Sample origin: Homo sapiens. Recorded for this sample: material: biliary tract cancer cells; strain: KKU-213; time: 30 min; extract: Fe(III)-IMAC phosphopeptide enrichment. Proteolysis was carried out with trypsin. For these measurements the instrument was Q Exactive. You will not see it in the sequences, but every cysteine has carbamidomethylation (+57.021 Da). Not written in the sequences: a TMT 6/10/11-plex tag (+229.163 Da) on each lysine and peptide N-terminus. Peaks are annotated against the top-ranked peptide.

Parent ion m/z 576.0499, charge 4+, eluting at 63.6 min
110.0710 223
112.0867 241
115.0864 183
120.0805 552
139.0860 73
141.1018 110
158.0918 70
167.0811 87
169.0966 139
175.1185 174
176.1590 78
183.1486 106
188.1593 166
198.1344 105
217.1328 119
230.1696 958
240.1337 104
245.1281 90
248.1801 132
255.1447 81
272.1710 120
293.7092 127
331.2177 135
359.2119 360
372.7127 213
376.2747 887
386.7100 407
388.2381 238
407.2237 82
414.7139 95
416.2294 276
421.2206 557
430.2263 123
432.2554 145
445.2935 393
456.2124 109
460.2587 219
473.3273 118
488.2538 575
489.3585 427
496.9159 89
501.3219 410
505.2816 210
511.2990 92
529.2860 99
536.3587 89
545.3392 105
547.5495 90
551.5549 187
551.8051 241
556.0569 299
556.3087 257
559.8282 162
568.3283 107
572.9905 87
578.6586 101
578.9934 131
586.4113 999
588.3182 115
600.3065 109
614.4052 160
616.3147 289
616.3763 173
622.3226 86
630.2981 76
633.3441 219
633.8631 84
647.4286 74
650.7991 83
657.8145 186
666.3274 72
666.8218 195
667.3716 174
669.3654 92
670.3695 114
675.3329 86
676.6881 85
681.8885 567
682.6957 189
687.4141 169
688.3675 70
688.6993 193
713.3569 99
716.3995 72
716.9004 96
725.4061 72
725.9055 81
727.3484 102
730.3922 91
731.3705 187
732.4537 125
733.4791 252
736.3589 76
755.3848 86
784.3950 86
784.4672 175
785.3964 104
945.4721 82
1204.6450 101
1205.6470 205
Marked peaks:
mz,ion
376.27,y1 +K
489.36,y2 +L
586.41,y3 +P
293.71,y3++
733.48,y4 +F
445.29,y5++ +R
559.83,y7++ +ND
681.89,y9++ +PF
359.21,b1 +E
488.25,b2 +E
616.31,b3 +Q
386.71,b4++ +R
716.40,y10-H3PO4++
755.38,b4-NH3
421.22,b5-H3PO4++
600.31,b8-H3PO4++
657.81,b9-H3PO4++
331.22,a1
460.26,a2
588.32,a3
551.55,prec-H3PO4++++
217.13,int(PF-CO)
245.13,int(PF)
630.30,int(PFNDR)
112.09,R-NH3 immonium
120.08,F immonium
230.17,whole tag
551.81,prec-H3PO4++++ iso1
716.90,y10-H3PO4++ iso1
Peptide: EEQRS[Phospho]PFNDRFPLK (prob. 0.99)
Calculated monoisotopic mass: 2300.1720 Da | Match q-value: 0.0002 | Neutral mass: 2300.170 Da